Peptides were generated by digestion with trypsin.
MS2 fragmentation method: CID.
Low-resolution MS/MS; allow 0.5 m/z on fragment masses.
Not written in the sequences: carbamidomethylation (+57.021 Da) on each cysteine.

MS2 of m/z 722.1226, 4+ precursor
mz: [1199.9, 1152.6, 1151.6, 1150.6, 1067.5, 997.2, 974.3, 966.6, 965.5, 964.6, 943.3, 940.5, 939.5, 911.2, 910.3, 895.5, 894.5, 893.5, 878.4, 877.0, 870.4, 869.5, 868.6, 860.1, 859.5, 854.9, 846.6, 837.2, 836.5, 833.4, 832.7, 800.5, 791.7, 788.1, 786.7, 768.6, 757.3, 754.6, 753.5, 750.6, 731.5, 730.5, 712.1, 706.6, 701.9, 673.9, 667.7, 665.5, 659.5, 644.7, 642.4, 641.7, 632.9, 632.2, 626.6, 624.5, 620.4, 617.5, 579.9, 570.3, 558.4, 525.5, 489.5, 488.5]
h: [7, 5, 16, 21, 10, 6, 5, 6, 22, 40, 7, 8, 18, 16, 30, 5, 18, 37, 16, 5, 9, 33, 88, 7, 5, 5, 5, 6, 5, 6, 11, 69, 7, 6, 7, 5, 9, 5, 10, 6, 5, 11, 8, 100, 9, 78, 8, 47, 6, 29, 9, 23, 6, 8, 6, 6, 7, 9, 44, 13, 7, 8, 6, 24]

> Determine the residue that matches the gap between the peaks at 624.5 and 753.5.
The gap amounts to 129.0; the matching residue is glutamate (E) at residue mass 129.0.

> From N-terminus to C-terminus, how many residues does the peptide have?
25 residues in total.

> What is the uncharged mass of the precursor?
2884.461 Da, found by subtracting 1.00728 from the m/z and multiplying the difference by 4.

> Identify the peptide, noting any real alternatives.
RPAAEVEDAKTM[Oxidation]IAVHWAYLEPMLK, probability 0.98

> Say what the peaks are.
868.6	b16 2+
665.5	b18 3+
964.6	y8
893.5	y7
910.3	y15 2+
644.7	y10 2+
641.7	b17 3+
965.5	y8 isotope
1150.6	y9
894.5	y7 isotope
939.5	b9
878.4	y23 3+
730.5	y6
832.7	b22 3+
753.5	b7
1067.5	b10 or y18 2+
757.3	b20 3+
940.5	b9 isotope
1199.9	b21 2+
624.5	b6
997.2	b18 2+
750.6	b14 2+
731.5	y6 isotope
974.3	y16 2+
754.6	b7 isotope